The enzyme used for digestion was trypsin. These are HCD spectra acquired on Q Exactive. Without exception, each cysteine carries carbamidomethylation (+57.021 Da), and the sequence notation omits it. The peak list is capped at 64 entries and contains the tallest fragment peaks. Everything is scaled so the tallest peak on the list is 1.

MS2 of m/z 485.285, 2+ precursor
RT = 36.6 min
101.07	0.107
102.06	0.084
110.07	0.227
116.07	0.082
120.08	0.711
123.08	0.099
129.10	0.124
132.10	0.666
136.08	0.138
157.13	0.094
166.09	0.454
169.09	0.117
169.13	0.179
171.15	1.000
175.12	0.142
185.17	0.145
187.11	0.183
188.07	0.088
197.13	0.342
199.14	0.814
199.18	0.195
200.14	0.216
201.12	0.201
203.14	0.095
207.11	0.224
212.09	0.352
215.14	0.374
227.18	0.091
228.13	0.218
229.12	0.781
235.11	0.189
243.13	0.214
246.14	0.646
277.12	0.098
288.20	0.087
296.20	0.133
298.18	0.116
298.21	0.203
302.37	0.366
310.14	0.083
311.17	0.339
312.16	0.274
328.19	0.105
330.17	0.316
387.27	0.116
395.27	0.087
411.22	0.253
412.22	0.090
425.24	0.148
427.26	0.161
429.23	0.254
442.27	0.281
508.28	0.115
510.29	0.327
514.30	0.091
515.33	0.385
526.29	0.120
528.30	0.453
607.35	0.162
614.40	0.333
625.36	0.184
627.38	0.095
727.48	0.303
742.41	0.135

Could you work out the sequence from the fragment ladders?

For precursor m/z 485.285 and charge 2+: neutral mass 968.555 Da.

The y-ion series, read from the C-terminus, with a start of 19.018 (water plus a proton):
y1 132.10: +113.08 = L/I
y2 246.14: +114.04 = N
y4 442.27: +196.13 = maybe P + V; order not shown
From the last y ion up to MH+: 527.29 = an unassigned stretch

b ladder (N-terminus first), start = proton (1.007):
b2 199.14: +198.13 = tentatively V + V
b3 298.21: +99.07 = V
b4 427.26: +129.05 = E
b5 528.30: +101.04 = T
b6 625.36: +97.06 = P
From the final b ion to the full peptide (MH+, water subtracted): 326.19 = an unassigned stretch

Given the precursor mass, the b ion at 625.36 and the y ion at 246.14 break bonds that are 99.07 apart: V

From these steps alone: [198.13 Da]VETPVNL. L is written for L/I.

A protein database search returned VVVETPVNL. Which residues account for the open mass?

The gap of 198.13 is VV, calculated 198.137.
Peptide mass: 968.554 Da (calculated).

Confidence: 0.99
What each peak is: imm(E) 102.06, y1 132.10, a2 171.15, b2 199.14, y2-H2O 228.13, y2-NH3 229.12, y2 246.14, internal-TPV 298.18, b3 298.21, internal-PVN 311.17, internal-VET-H2O 312.16, y3-NH3 328.19, internal-VET 330.17, internal-TPVN 412.22, y4-NH3 425.24, b4 427.26, internal-VVET 429.23, y4 442.27, b5-H2O 510.29, y5-NH3 526.29, b5 528.30, b6-H2O 607.35, b6 625.36